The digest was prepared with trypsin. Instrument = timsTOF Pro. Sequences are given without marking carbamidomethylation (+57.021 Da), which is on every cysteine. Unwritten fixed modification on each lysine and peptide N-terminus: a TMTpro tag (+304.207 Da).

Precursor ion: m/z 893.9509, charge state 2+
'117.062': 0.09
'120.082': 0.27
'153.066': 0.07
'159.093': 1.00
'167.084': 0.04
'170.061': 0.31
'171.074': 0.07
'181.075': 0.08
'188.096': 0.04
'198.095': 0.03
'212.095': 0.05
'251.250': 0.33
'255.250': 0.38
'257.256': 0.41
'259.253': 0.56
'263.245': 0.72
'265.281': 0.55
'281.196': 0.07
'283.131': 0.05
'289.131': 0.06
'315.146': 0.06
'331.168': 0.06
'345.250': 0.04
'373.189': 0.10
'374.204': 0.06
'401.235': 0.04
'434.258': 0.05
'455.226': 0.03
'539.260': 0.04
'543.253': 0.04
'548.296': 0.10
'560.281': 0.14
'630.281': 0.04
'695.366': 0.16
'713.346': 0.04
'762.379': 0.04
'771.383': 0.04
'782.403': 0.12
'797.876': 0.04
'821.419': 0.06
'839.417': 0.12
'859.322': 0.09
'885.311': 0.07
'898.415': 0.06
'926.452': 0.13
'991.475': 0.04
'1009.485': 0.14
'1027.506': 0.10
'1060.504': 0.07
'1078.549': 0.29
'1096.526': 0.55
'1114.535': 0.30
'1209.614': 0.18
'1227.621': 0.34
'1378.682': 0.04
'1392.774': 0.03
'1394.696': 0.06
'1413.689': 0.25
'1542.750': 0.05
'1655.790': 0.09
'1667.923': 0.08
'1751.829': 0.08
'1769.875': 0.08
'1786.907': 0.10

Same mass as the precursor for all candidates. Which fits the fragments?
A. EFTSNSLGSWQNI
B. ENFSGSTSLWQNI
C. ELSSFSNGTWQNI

The answer is B, ENFSGSTSLWQNI. How many b and y ions match? 6 for A, 13 for B and 6 for C.

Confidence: 99%
Ion assignments: 120.082 = F immonium | 159.093 = W immonium | 315.146 = internal WQ | 374.204 = y3 | 434.258 = b1 | 543.253 = y4-NH3 | 548.296 = b2 | 560.281 = y4 | 695.366 = b3 | 782.403 = b4 | 821.419 = b5-H2O | 839.417 = b5 | 926.452 = b6 | 1009.485 = b7-H2O | 1027.506 = b7 | 1096.526 = b8-H2O | 1114.535 = b8 | 1209.614 = b9-H2O | 1227.621 = b9 | 1413.689 = b10 | 1655.790 = b12